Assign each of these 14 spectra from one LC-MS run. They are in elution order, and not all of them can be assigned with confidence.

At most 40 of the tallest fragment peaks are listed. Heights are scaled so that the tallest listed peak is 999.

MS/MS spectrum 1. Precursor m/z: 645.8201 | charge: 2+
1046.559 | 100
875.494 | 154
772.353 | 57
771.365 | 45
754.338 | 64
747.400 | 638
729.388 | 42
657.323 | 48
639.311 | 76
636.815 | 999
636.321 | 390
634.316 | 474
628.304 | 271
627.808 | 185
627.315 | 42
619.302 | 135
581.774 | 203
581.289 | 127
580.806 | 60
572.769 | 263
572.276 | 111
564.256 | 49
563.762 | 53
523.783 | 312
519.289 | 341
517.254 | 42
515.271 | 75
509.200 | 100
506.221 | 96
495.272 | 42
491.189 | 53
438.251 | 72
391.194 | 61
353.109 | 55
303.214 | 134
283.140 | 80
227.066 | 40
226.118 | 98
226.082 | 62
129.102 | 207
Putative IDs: {"EN(+0.98)GNKLDSERK": "very likely, 90%"}
Annotation: parent-H2O++ = 636.815, y6 = 747.400, y5 = 634.316, y4 = 519.289, y9++ = 523.783, b10++ = 572.769, y1-H2O = 129.102, y7 = 875.494, y2 = 303.214, y9 = 1046.559, b6-H2O = 639.311, y9-NH3++ = 515.271, y7++ = 438.251, b7-H2O = 754.338, b7 = 772.353, b10-H2O++ = 563.762, b10-NH3++ = 564.256, b6 = 657.323, y8++ = 495.272, y6-H2O = 729.388, b2-H2O = 227.066

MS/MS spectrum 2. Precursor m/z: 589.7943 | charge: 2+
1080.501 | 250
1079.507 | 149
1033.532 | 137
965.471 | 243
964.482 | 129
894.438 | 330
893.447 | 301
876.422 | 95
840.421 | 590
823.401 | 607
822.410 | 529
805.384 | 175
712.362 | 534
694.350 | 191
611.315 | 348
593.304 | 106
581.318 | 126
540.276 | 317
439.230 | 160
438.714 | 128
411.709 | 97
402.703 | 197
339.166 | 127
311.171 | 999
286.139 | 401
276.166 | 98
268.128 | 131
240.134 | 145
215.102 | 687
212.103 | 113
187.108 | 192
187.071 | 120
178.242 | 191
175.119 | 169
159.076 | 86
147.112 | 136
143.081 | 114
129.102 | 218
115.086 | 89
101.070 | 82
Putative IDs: unknown

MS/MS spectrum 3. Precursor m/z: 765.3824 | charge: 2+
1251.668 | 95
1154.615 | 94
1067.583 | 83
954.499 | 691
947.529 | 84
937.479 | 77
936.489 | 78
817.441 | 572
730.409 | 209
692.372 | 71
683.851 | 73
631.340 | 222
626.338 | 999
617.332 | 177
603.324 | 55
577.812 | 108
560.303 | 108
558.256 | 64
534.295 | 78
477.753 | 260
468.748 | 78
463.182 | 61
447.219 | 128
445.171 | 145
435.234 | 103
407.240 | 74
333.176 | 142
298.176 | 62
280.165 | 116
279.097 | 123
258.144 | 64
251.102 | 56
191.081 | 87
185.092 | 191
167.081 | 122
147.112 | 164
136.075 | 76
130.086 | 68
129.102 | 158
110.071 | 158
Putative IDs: not identified

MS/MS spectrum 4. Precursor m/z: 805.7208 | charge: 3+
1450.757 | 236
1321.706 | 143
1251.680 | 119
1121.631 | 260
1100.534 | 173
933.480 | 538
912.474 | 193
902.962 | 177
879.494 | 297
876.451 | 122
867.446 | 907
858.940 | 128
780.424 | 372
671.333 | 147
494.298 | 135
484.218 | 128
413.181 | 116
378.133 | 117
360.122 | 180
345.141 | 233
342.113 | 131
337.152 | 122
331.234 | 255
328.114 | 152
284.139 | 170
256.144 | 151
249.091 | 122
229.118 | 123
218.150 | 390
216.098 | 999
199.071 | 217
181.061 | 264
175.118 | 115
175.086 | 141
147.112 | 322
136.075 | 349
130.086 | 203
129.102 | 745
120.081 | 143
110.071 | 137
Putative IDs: {"SQETM(+15.99)AW(+15.99)VEAENKVTNAYLAK": "likely, 75%"}
Annotation: b2 = 216.098, y15-H2O++ = 867.446, y1-H2O = 129.102, y2 = 218.150, y7 = 780.424, Y immonium = 136.075, y1 = 147.112, y8 = 879.494, y10 = 1121.631, y3 = 331.234, y13 = 1450.757, b3 = 345.141, b2-NH3 = 199.071, y1-NH3 = 130.086, internal ETM(+15.99)-H2O = 360.122, y16-H2O++ = 902.962, y19++ = 1100.534, b3-NH3 = 328.114, y12 = 1321.706, y4 = 494.298, internal VE = 229.118, internal TM(+15.99) = 249.091, y15++ = 876.451, internal ETM(+15.99) = 378.133

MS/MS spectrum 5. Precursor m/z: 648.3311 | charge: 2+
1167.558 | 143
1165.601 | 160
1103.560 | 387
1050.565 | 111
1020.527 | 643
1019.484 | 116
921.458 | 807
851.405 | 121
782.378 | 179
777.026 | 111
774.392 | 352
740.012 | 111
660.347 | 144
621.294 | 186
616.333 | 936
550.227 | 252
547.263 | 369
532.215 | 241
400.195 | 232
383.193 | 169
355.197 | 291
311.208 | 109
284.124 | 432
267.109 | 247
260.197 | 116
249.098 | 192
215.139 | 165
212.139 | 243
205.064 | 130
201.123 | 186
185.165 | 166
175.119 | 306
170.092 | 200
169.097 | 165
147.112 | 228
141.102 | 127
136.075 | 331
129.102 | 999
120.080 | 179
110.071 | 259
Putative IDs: {"KM(+15.99)VFNIFGAD(-18.01)R": "very likely, 85%"}
Annotation: parent-CH4SO++ = 616.333, y8 = 921.458, y9 = 1020.527, y10-CH4SO = 1103.560, y5 = 547.263, y7 = 774.392, y1 = 175.119, b2-CH4SO = 212.139, y4 = 400.195, F immonium = 120.080, y6 = 660.347, y10 = 1167.558, b3-CH4SO = 311.208

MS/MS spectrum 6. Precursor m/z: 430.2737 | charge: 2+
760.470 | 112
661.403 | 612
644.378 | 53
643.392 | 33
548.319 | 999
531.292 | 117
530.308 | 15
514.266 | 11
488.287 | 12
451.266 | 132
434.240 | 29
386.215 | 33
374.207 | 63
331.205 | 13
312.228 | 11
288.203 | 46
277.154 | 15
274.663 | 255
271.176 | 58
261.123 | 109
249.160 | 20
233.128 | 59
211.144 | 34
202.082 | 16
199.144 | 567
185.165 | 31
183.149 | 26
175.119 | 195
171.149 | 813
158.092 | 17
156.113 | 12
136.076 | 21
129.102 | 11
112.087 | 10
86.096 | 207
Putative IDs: {"VVLPYIR": "near certain, 99%"}
Annotation: y4 = 548.319, a2 = 171.149, y5 = 661.403, b2 = 199.144, y4++ = 274.663, L/I immonium = 86.096, y1 = 175.119, y3 = 451.266, y4-NH3 = 531.292, y6 = 760.470, internal PY = 261.123, internal LPY = 374.207, internal PY-CO = 233.128, y2-NH3 = 271.176, y5-NH3 = 644.378, y2 = 288.203, internal LP = 211.144, y3-NH3 = 434.240, internal LP-CO = 183.149, Y immonium = 136.076, internal YI-CO = 249.160, y1-NH3 = 158.092, internal YI = 277.154, y4-H2O = 530.308, y5++ = 331.205, b3 = 312.228, R-NH3 immonium = 112.087

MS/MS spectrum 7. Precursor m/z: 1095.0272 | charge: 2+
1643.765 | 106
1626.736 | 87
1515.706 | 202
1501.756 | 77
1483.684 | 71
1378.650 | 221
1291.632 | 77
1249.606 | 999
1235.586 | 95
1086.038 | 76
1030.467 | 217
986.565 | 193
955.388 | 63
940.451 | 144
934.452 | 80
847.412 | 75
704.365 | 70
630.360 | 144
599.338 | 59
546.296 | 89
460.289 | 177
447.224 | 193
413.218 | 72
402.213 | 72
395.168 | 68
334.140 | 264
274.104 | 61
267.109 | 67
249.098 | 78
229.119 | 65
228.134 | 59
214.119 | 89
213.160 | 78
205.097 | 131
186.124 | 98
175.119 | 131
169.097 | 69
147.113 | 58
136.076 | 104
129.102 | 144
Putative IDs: {"GFELVQHEPFASE(+14.02)EDAITR": "likely, 75%", "GFELVQHEPFASEE(+14.02)DAITR": "long shot, 10%"}
Localization is not certain.
Annotation, assuming the first: y11 = 1249.606, b3 = 334.140, y12 = 1378.650, y13 = 1515.706, b4 = 447.224, y4 = 460.289, b8 = 940.451, b2 = 205.097, y1 = 175.119, y14 = 1643.765, b5 = 546.296, y14-NH3 = 1626.736, y8 = 934.452, internal LV = 213.160, internal HE-H2O = 249.098, y7 = 847.412, y6 = 704.365, internal QHE = 395.168, internal HE = 267.109, internal VQ = 228.134

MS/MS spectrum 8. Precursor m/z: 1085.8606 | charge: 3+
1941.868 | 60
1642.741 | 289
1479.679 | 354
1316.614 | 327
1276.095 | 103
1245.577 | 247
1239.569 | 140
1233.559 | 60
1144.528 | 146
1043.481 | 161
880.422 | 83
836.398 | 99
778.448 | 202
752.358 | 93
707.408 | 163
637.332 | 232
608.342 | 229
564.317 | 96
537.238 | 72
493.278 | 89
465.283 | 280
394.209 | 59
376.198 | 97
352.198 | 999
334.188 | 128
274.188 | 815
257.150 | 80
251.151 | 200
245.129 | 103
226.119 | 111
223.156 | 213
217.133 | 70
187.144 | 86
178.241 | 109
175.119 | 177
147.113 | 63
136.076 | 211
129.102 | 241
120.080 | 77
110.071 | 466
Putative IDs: {"TLHIE(+14.02)VAPFYEGNKYYATTYQDFTDVR": "very likely, 90%"}
Annotation: b3 = 352.198, y2 = 274.188, H immonium = 110.071, y12 = 1479.679, y11 = 1316.614, y13 = 1642.741, b4 = 465.283, y10 = 1245.577, y5 = 637.332, b5 = 608.342, internal LH-CO = 223.156, Y immonium = 136.076, b7 = 778.448, internal LH = 251.151, y1 = 175.119, b6 = 707.408, y8 = 1043.481, y9 = 1144.528, y20++ = 1239.569, b3-H2O = 334.188, internal PF = 245.129, internal HIE(+14.02)-H2O = 376.198, y6 = 752.358, internal HIE(+14.02)V = 493.278, a2 = 187.144, y7 = 880.422, internal IE(+14.02) = 257.150, F immonium = 120.080, internal PFYE = 537.238, internal PF-CO = 217.133, internal HIE(+14.02) = 394.209

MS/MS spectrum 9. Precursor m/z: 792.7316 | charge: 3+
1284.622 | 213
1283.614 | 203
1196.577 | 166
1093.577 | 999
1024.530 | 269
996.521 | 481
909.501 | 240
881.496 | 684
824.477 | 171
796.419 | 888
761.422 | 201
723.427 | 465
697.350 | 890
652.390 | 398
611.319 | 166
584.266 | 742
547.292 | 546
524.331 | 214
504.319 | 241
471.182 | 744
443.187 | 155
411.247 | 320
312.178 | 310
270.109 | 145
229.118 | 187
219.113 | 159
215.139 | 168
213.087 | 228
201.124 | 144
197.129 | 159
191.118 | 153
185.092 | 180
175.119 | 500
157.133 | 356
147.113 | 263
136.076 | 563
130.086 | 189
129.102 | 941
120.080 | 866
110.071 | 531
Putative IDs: {"(+26.02)-C(+57.02)FHILVIDDGSPDGTAQIVHR": "likely, 75%"}
Annotation: y10 = 1093.577, b5 = 697.350, b6 = 796.419, F immonium = 120.080, b3 = 471.182, b4 = 584.266, y8 = 881.496, y10++ = 547.292, H immonium = 110.071, y1 = 175.119, y9 = 996.521, y6 = 723.427, y5 = 652.390, y3 = 411.247, y2 = 312.178, b8 = 1024.530, b7 = 909.501, internal PD = 213.087, y4 = 524.331, b11 isotope = 1284.622, b11 = 1283.614, internal ID = 229.118, internal SP = 185.092, y7 = 824.477, b10 = 1196.577, a3 = 443.187, internal PDG = 270.109, internal ID-CO = 201.124

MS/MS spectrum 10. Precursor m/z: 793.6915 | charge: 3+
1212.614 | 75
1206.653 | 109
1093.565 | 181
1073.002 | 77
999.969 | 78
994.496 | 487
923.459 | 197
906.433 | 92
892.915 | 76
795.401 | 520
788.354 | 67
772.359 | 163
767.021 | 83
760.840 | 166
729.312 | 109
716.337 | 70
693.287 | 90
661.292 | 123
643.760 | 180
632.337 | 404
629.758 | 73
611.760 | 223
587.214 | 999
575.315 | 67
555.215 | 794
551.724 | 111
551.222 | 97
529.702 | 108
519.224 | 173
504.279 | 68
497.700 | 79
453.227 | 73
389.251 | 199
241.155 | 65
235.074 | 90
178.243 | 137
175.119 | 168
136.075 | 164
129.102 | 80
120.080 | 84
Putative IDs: {"SM(+15.99)FNVVNPDDIVAQYGADTLR plus a calcium ion in place of two protons (+37.947 Da), site not determined": "very likely, 90%"}
Annotation: y7 = 795.401, y9 = 994.496, y6 = 632.337, y3 = 389.251, y8 = 923.459, y10 = 1093.565, y1 = 175.119, Y immonium = 136.075, parent-CH4SO+++ = 772.359, y13-NH3++ = 729.312, y11 = 1206.653, y8-NH3 = 906.433, b2 = 235.074, F immonium = 120.080, y19++ = 1073.002, y16++ = 892.915, y8-H2O++ = 453.227, y4 = 504.279, y5 = 575.315

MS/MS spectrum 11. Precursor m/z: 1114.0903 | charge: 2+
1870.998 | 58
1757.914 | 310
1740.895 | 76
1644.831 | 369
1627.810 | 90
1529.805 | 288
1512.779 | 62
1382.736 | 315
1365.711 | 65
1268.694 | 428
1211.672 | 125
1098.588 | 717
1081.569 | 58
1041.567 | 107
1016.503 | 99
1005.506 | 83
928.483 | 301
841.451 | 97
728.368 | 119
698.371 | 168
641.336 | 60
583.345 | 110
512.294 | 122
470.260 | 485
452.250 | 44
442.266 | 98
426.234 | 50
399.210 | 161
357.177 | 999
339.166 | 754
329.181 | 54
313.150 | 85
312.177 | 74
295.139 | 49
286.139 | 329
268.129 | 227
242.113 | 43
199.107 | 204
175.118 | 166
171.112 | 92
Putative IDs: {"(+26.02)-TASAILDFNGIGLSLSEISHR": "very likely, 90%"}
Annotation: b4 = 357.177, b4-H2O = 339.166, y10 = 1098.588, b5 = 470.260, y12 = 1268.694, y15 = 1644.831, b3 = 286.139, y13 = 1382.736, y16 = 1757.914, y8 = 928.483, y14 = 1529.805, b3-H2O = 268.129, b2 = 199.107, b7 = 698.371, y1 = 175.118, y3 = 399.210, y11 = 1211.672, y4 = 512.294, y6 = 728.368, b6 = 583.345, y9 = 1041.567, b10 = 1016.503, a5 = 442.266, y7 = 841.451, a2 = 171.112, y15-NH3 = 1627.810, y16-NH3 = 1740.895, y2 = 312.177, y13-NH3 = 1365.711, y14-NH3 = 1512.779, y5 = 641.336, y17 = 1870.998, y10-NH3 = 1081.569, a4 = 329.181, b5-H2O = 452.250

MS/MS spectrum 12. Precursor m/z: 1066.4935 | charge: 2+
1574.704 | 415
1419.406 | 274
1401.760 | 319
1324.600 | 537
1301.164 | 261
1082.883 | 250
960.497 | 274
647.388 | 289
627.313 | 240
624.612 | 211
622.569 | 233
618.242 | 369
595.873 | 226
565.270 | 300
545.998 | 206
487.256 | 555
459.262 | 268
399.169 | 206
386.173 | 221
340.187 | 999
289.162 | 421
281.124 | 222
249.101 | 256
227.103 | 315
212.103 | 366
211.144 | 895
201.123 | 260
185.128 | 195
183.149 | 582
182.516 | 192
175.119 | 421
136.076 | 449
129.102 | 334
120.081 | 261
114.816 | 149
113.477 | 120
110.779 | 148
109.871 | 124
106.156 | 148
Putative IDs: {"(+26.02)-LAEFASYSDSLEEVFENR": "toss-up, 40%"}
Annotation: b3 = 340.187, b2 = 211.144, a2 = 183.149, b4 = 487.256, y11 = 1324.600, Y immonium = 136.076, y2 = 289.162, y1 = 175.119, y13 = 1574.704, y4 = 565.270, a4 = 459.262, F immonium = 120.081, internal SL = 201.123, b6-H2O = 627.313

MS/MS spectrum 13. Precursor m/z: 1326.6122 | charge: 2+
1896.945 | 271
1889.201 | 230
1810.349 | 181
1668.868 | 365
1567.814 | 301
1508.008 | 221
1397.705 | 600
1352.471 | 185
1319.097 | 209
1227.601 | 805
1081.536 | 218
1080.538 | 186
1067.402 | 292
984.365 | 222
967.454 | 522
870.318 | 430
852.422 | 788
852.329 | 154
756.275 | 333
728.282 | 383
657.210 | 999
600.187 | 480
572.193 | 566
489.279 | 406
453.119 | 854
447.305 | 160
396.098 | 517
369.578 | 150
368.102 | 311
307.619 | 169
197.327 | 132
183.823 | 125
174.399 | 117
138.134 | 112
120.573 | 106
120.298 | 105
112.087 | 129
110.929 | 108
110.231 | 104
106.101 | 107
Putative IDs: {"C(+39.99)DHGFGVNNTGLAVFLDFSESINR": "likely, 70%"}
Annotation: b6 = 657.210, b4 = 453.119, y10 = 1227.601, y7 = 852.422, y12 = 1397.705, a5 = 572.193, y8 = 967.454, b3 = 396.098, b5 = 600.187, b8 = 870.318, y4 = 489.279, a7 = 728.282, y15 = 1668.868, b7 = 756.275, a3 = 368.102, y14 = 1567.814, b10-H2O = 1067.402, y17 = 1896.945, b9 = 984.365, y9 isotope = 1081.536, y9 = 1080.538, R-NH3 immonium = 112.087

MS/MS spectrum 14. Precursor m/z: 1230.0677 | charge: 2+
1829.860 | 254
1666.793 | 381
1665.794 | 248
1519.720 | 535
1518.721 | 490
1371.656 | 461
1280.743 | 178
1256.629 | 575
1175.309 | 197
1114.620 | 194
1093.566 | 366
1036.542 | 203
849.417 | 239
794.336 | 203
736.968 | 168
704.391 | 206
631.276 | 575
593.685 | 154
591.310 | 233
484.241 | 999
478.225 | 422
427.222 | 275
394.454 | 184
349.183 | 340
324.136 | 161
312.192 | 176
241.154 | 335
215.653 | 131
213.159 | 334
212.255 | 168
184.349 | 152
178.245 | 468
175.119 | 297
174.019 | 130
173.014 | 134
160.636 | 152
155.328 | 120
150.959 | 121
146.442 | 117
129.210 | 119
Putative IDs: {"(+26.02)-LTADGM(+15.99)YFFDYGNAFLLESSR": "very likely, 90%"}
Annotation: b5 = 484.241, b6 = 631.276, y11 = 1256.629, y13 isotope = 1519.720, y13 = 1518.721, y12 = 1371.656, y4 = 478.225, y14 isotope = 1666.793, y10 = 1093.566, y3 = 349.183, b2 = 241.154, a2 = 213.159, y1 = 175.119, b4 = 427.222, y14 = 1665.794, y5 = 591.310, y6 = 704.391, b7 = 794.336, y9 = 1036.542, b3 = 312.192

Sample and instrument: The sample analysed here came from Prevotella intermedia ATCC 25611 = DSM 20706. Recorded for this sample: strain: ATCC 25611; medium: brain-heart infusion and tryptic soy broth with hemin, vitamin K and cysteine; time: 24 h growth. The digest was prepared with trypsin. Instrument = Orbitrap Fusion Lumos.